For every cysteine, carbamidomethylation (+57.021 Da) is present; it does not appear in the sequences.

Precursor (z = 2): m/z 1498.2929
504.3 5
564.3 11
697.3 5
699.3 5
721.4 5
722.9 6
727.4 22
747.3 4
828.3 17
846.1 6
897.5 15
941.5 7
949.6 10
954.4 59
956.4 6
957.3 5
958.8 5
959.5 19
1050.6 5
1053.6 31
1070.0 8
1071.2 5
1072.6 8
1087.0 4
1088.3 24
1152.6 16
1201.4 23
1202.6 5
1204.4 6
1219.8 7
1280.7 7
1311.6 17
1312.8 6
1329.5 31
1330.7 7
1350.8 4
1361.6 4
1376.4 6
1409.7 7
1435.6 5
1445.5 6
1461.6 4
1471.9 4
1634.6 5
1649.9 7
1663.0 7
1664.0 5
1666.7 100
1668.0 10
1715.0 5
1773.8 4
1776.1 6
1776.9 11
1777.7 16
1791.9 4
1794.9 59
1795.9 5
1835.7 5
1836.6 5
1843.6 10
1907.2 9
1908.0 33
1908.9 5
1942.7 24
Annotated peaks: 564.3 = y5, 727.4 = y6, 897.5 = y8, 954.4 = y9, 1053.6 = y10, 1152.6 = y11, 1280.7 = y12, 1409.7 = y13, 1666.7 = y15, 1794.9 = y16, 1908.0 = y17, 747.3 = b6, 959.5 = b8, 1088.3 = b9, 1201.4 = b10, 1329.5 = b11, 1843.6 = b15, 1942.7 = b16, 1649.9 = y15-NH3, 1776.9 = y16-H2O, 1777.7 = y16-NH3, 941.5 = b8-H2O, 1461.6 = a12, 1311.6 = b11-H2O or y23^2+, 1330.7 = b11 isotope, 1795.9 = y16 isotope, 1908.9 = y17 isotope
ID: LMEPIYLVEIQCPEQVVGGIYGVLNR(+6)
Certainty: very high, 98%
Alternative assignments: none found
Modifications: a heavy SILAC label on R26
Precursor error: +1.9 ppm
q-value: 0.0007
Protein: Elongation factor 2 (Eef2, P58252)
Organism: Mus musculus
Neutral mass: 2994.571 Da
Order taken from the database: L1-Y6, L7-V8, C12-P13, G19-I20, G22-R26

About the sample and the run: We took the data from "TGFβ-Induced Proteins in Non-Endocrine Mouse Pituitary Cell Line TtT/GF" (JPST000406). Organism: Mus musculus. Sample conditions: strain: TtT/GF; material: cultured cells; silac mix: vehicle (light) and SB431542 TGFβ receptor I inhibitor (heavy); fraction: fraction 3. The peptides come from proteins digested with trypsin. Data were collected on LTQ Orbitrap. Fragments were measured at unit resolution, so match them within 0.5 m/z.